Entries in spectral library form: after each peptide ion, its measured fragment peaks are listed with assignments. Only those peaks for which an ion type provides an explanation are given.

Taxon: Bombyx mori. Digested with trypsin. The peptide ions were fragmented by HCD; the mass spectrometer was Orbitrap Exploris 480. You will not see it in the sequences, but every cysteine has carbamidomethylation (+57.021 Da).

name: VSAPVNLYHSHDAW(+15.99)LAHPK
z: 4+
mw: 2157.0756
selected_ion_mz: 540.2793
msms:
  159.079: 17  # SA internal
  159.114: 43  # a2
  169.098: 56  # b2-H2O
  169.135: 74  # PV-CO internal
  187.109: 33  # b2
  197.130: 27  # PV internal
  226.156: 19  # y2-H2O
  235.121: 8  # HP internal
  240.136: 20  # b3-H2O
  244.167: 100  # y2
  301.132: 9  # YH internal
  311.173: 26  # PVN internal
  322.190: 20  # LAH internal
  327.205: 8  # VNL internal
  381.222: 22  # y3
  424.260: 16  # PVNL internal
  452.265: 20  # y4
  565.351: 32  # y5
  767.425: 9  # y6
  838.464: 9  # y7
  852.919: 18  # y14²⁺
  953.494: 12  # y8
  1177.576: 11  # y10
Probability correct: 90%